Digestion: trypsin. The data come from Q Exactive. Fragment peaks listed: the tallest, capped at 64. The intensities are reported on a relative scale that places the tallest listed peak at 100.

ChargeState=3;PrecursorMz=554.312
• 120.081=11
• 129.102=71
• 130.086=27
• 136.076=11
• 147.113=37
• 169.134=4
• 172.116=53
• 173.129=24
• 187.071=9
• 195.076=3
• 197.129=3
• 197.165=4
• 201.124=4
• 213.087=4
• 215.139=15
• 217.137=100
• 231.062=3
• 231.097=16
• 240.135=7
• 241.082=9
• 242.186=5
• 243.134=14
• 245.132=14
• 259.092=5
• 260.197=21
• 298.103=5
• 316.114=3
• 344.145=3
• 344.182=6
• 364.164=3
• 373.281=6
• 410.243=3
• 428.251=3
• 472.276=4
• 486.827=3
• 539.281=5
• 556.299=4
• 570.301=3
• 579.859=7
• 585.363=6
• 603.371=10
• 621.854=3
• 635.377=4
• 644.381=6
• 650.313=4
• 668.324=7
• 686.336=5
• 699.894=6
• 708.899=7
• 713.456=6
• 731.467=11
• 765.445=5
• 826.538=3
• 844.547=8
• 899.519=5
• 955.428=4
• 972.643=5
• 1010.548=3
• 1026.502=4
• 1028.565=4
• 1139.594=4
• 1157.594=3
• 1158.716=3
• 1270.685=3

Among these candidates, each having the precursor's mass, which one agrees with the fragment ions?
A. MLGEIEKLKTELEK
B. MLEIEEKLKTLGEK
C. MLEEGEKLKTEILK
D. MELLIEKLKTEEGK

Which one? C, MLEEGEKLKTEILK.

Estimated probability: 99%
Ions assigned: 129.102 y1-H2O, 130.086 y1-NH3, 147.113 y1, 187.071 int. EG, 213.087 int. TE-H2O, 215.139 int. LE-CO, 217.137 a2, 231.097 int. TE, 241.082 int. EE-H2O, 242.186 y2-H2O, 243.134 int. LE, 245.132 b2, 259.092 int. EE, 260.197 y2, 298.103 int. EEG-H2O, 316.114 int. EEG, 344.182 int. TEI, 373.281 y3, 428.251 int. GEKL, 472.276 int. LKTE, 486.827 y8 2+, 579.859 y10 2+, 585.363 y5-H2O, 603.371 y5, 635.377 y11-H2O 2+, 644.381 y11 2+, 699.894 y12-H2O 2+, 708.899 y12 2+, 713.456 y6-H2O, 731.467 y6, 765.445 y13 2+, 826.538 y7-H2O, 844.547 y7, 972.643 y8, 1158.716 y10